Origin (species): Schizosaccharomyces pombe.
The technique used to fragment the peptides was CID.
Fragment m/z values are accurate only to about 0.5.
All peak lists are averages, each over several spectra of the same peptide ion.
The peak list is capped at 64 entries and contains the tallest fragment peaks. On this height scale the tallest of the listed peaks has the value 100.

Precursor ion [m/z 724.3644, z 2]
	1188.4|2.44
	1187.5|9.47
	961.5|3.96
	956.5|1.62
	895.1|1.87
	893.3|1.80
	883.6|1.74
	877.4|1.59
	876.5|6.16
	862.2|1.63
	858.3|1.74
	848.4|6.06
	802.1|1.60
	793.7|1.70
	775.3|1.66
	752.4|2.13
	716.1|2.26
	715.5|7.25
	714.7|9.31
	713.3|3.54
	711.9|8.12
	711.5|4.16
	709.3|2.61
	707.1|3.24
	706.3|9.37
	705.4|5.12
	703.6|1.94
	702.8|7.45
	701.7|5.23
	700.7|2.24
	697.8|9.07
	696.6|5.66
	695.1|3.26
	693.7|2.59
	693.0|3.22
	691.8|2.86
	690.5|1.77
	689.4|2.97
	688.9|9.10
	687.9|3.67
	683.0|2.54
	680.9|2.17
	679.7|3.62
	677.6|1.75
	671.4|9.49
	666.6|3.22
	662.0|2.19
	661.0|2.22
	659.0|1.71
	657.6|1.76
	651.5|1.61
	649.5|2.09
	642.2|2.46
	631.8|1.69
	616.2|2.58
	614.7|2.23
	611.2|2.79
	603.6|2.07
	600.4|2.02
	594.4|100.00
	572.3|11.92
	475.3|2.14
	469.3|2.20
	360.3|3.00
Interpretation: FIPELEFPDNAR (0.99)
Modifications: none | Calculated mass: 1446.7143 Da | Backbone bonds with an ion: 5 of 11 | Protein match: Ubiquitin-like-specific protease 1 (ulp1, O42957) | Taxon: Schizosaccharomyces pombe | Residues whose order the peaks leave open: F1-I2, P3-E4, E6-F7, D9-R12
Peak identities:
475.3  y4
572.3  y5
848.4  y7
961.5  y8
1187.5  y10
594.4  y10++
600.4  b5
876.5  b7
469.3  b4-H2O
877.4  b7 isotope
1188.4  y10 isotope